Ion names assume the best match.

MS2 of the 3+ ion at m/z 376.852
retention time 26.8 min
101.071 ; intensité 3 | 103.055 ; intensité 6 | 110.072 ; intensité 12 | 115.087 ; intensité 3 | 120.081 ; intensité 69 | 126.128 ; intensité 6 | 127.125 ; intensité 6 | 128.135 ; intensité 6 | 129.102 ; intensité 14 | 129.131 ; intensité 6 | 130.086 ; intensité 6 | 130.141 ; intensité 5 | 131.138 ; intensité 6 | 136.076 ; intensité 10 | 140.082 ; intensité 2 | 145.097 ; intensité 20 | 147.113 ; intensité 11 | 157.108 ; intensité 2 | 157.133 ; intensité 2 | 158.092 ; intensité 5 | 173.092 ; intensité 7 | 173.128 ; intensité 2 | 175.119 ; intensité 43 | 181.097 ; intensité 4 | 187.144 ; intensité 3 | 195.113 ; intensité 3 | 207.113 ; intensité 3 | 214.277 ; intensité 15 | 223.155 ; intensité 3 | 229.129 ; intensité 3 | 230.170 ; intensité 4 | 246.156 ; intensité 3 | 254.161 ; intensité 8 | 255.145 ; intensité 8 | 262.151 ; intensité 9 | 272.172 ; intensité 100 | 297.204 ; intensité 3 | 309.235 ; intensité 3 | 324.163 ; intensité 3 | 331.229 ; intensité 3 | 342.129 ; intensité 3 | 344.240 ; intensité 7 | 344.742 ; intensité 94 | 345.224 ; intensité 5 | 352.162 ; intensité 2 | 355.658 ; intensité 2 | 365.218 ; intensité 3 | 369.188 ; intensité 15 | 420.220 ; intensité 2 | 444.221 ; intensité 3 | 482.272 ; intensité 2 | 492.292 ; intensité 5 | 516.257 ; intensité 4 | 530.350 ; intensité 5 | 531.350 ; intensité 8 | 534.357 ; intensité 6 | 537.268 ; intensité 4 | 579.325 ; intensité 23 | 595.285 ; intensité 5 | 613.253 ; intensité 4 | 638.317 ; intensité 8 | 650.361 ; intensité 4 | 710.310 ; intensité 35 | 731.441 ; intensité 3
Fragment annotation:
immonium H: 110.07
immonium F: 120.08
y1-H2O: 157.11
y1-NH3: 158.09
y1: 175.12
y2-H2O: 254.16
y2-NH3: 255.15
y2: 272.17
y8^3: 324.16
b7^2: 355.66
y4-H2O: 516.26
b6: 595.29
b7: 710.31
Interpretation: SAGLHEDFPR, 90%
Chemical formula: C49H73N15O16 | Calculated monoisotopic mass: 1127.5360 Da | Cleavages seen: 5 of 9 | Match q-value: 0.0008 | Precursor neutral mass: 1127.534 Da

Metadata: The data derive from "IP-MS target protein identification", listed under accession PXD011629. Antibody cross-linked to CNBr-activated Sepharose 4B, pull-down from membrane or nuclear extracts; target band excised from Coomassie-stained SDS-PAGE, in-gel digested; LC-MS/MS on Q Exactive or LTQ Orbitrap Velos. Recorded for this sample: material: SDS-PAGE gel band of immunoprecipitate; treatment: immunoprecipitation with monoclonal antibody; extract: antibody pull-down, in-gel digest. Peptides were generated by digestion with trypsin. MS/MS fragmentation: HCD.